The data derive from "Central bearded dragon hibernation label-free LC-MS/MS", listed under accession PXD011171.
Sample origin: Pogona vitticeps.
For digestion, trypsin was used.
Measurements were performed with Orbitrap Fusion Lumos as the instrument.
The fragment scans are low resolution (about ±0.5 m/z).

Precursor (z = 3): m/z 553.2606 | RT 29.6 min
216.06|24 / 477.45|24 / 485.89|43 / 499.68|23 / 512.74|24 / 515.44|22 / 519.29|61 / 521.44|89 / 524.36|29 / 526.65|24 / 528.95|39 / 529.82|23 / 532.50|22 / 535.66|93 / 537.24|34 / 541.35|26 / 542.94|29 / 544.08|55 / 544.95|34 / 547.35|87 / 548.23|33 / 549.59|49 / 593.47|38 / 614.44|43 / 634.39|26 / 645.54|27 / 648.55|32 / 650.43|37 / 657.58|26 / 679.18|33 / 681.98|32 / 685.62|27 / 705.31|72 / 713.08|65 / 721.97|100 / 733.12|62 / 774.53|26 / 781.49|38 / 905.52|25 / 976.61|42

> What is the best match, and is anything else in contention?
SQEQKSQHWSEQR
Certainty: 0.99
Next best: nothing close

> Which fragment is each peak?
216.06 → b2
477.45 → b8++
485.89 → y7++
519.29 → y4
524.36 → y12+++
547.35 → precursor-H2O+++
593.47 → y9++
657.58 → y10++
705.31 → y5
721.97 → y11++

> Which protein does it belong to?
Myomesin-2 (MYOM2, A0A6J0SPQ0), residues 80 to 92.

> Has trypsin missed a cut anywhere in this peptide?
1 altogether: after K5.

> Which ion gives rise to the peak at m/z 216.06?
The signal at m/z 216.06 corresponds to b2, namely the first 2 residues (SQ), charge 1+.

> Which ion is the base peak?
That peak, m/z 721.97, is y11++: the last 11 residues (EQKSQHWSEQR), charge 2+.